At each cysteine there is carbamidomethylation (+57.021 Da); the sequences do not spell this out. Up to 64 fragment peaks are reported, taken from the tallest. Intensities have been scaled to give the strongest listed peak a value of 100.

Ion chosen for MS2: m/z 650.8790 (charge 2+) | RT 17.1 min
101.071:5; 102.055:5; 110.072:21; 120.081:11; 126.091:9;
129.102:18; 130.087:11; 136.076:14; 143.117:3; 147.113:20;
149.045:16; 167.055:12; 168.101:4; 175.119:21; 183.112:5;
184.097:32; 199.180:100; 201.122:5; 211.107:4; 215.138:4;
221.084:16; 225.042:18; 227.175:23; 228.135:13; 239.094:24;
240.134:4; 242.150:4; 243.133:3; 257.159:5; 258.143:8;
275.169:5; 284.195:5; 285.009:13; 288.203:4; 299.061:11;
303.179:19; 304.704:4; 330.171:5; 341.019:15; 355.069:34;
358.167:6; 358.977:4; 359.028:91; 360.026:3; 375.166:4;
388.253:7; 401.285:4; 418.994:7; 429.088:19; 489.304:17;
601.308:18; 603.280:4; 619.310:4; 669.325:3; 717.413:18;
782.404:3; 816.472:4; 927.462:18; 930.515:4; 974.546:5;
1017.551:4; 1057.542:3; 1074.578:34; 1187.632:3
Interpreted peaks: 101.071 is imm(Q), 129.102 is y1-H2O, 130.087 is y1-NH3, 147.113 is y1, 199.180 is a2, 227.175 is b2, 257.159 is y2-H2O, 258.143 is y2-NH3, 275.169 is y2, 284.195 is b3, 358.167 is GSNV internal, 388.253 is y3, 489.304 is y4, 717.413 is y5, 816.472 is y6, 930.515 is y7, 1017.551 is y8, 1057.542 is y9-NH3, 1074.578 is y9, 1187.632 is y10
Candidate: IIGSNVK(succ)TLQK (high)
Modified residues: succinylation on K7 | Formula: C57H101N15O19 | Theoretical neutral mass: 1299.7398 Da | Precursor mass error: +2.8 ppm | Intensity explained: 36% | Bond coverage: 10 of 10 | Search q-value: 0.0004 | Protein match: Glycerol-3-phosphate dehydrogenase 1-like protein (Gpd1l, Q3ULJ0) | Organism: Mus musculus | Order not fixed by the main ion series: none

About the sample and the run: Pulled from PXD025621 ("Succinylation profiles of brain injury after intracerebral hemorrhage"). Taxonomy: Mus musculus. The study asks how lysine succinylation of brain proteins changes after intracerebral hemorrhage in mice. Hemorrhage was induced by collagenase injection into the left striatum, with saline-injected sham controls. Brain tissue was taken 3 days later for label-free quantitative succinylproteomics, with three biological replicates per group. Sample conditions: strain: C57BL/6; material: brain tissue; treatment: sham (saline injection); time: 3 days after surgery; extract: succinyllysine-enriched peptides. Peptides were generated by digestion with trypsin. Data were collected with HCD fragmentation on Q Exactive HF.